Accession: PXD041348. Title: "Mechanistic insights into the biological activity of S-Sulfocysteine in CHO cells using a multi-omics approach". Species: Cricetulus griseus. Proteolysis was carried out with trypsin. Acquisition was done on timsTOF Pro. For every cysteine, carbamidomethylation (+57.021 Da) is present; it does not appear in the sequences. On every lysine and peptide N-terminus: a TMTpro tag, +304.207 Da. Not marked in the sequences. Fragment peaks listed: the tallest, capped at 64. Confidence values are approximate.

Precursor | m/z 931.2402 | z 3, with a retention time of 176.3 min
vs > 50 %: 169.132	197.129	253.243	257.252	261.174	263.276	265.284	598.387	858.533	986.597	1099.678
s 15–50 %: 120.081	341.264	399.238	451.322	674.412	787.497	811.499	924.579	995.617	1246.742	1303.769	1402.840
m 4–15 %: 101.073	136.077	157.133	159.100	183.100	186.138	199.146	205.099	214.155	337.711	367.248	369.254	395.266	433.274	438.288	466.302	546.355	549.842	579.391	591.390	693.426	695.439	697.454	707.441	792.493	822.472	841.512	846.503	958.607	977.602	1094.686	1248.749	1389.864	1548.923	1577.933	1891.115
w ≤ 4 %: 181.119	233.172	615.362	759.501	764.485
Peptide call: QIQIAQLFGVPVVVALNVFK (firm, 99%)
Mods: only the fixed ones
Chemical formula: C121[13C]14H221N27[15N]4O31
Calculated monoisotopic mass: 2790.7021 Da
Precursor error: -1.2 ppm
Bonds covered: 17 of 19
Protein match: Monofunctional C1-tetrahydrofolate synthase, mitochondrial (Mthfd1l, G3GU10)
Taxon: Cricetulus griseus
Measured neutral mass: 2790.699 Da
Order taken from the database: P11-V13
What each peak is: 120.081 [F immonium] | 169.132 [int. VP-CO] | 197.129 [int. VP] | 395.266 [int. VPVV] | 433.274 [b1] | 451.322 [y1] | 466.302 [int. PVVVA] | 546.355 [b2] | 598.387 [y2] | 674.412 [b3] | 695.439 [y10²⁺] | 697.454 [y3] | 759.501 [a4] | 787.497 [b4] | 811.499 [y4] | 841.512 [b5-NH3] | 858.533 [b5] | 924.579 [y5] | 986.597 [b6] | 995.617 [y6] | 1094.686 [y7] | 1099.678 [b7] | 1246.742 [b8] | 1303.769 [b9] | 1389.864 [y10] | 1402.840 [b10]